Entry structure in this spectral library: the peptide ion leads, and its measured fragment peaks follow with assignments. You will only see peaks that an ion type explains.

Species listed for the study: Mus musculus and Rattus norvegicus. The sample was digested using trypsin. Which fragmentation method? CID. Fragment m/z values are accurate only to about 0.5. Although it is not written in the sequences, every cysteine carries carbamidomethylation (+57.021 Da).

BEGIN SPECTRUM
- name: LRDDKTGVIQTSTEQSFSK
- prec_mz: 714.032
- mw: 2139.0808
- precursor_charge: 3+
443.3		0.11 [b8++]
468.2		0.21 [y4+]
500.1		0.56 [b9++]
564.0		0.24 [b10++]
596.4		0.32 [y5+]
605.4		0.22 [b11-H2O++]
614.5		0.16 [b11++]
628.4		0.35 [y11++ or b5+]
725.3		0.23 [y6+]
826.4		0.43 [y7+]
871.6		0.25 [b16-H2O++]
880.4		0.11 [b16++]
885.5		0.31 [b8+]
886.6		0.17 [b8+ isotope]
913.5		0.93 [y8+]
914.5		0.27 [y8+ isotope]
935.9		0.12 [y17++]
954.3		0.20 [b17++]
998.6		0.34 [b9+]
999.6		0.11 [b9+ isotope]
1014.5		1.00 [y9+]
1015.5		0.34 [y9+ isotope]
1142.6		0.39 [y10+]
1143.6		0.20 [y10+ isotope]
END SPECTRUM
Confidence: almost certain

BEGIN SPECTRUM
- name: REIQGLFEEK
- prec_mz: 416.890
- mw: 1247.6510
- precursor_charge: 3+
264.1		0.16 [b4++]
276.5		0.19 [y4++]
286.1		0.07 [b2+]
292.6		0.10 [b5++]
333.2		0.13 [y5++]
349.2		0.24 [b6++]
361.6		0.10 [y6++]
371.2		0.17 [a3+]
387.2		0.15 [y3-H2O+]
487.2		0.03 [b8++]
527.3		0.12 [b4+]
552.2		1.00 [y4+]
584.3		0.52 [b5+]
665.3		0.04 [y5+]
697.4		0.09 [b6+]
722.3		0.36 [y6+]
END SPECTRUM
Confidence: almost certain

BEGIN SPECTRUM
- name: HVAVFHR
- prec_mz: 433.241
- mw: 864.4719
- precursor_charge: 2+
175.1		0.03 [y1+]
209.1		0.27 [a2+]
237.1		0.27 [b2+]
290.1		0.07 [b3-H2O+]
364.8		0.03 [y6++]
407.3		0.04 [b4+]
408.4		0.01 [b4+ isotope]
459.3		0.10 [y3+]
558.3		0.10 [y4+]
629.4		1.00 [y5+]
630.4		0.02 [y5+ isotope]
691.5		0.03 [b6+]
728.5		0.17 [y6+]
END SPECTRUM
Confidence: almost certain

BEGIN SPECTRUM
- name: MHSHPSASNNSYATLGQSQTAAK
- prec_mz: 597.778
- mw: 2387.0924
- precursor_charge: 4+
475.4		0.10 [b9++]
518.4		0.24 [y5+]
532.7		1.00 [b10++]
552.7		0.30 [b16+++]
605.4		0.10 [y6+]
648.4		0.12 [b12-H2O++]
657.5		0.26 [b12++]
693.0		0.34 [b13++]
733.3		0.65 [y7+]
734.5		0.95 [b14-H2O++]
743.2		0.44 [b14++]
748.3		0.23 [b7+]
772.4		0.12 [y8-H2O+]
790.4		0.76 [y8+]
791.4		0.29 [y8+ isotope]
800.2		0.12 [b15++]
828.7		0.08 [b16++]
END SPECTRUM
Confidence: almost certain

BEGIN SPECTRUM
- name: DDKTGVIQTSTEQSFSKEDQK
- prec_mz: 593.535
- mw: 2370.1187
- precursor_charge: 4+
258.2		0.15 [y2-NH3+]
275.0		0.20 [y2+]
365.3		0.14 [b7++]
429.3		0.22 [b8++]
479.9		0.29 [b9++]
548.4		0.38 [y14+++]
598.3		0.15 [b6-H2O+]
613.2		0.23 [y10++ or y16-H2O+++]
616.3		1.00 [b6+]
617.3		0.16 [b6+ isotope]
663.9		0.58 [y11++]
702.7		0.16 [b13++]
707.4		0.92 [y12++]
729.4		0.48 [b7+]
730.5		0.12 [b7+ isotope]
757.8		0.95 [y13++]
822.0		0.60 [y14++]
END SPECTRUM
Confidence: almost certain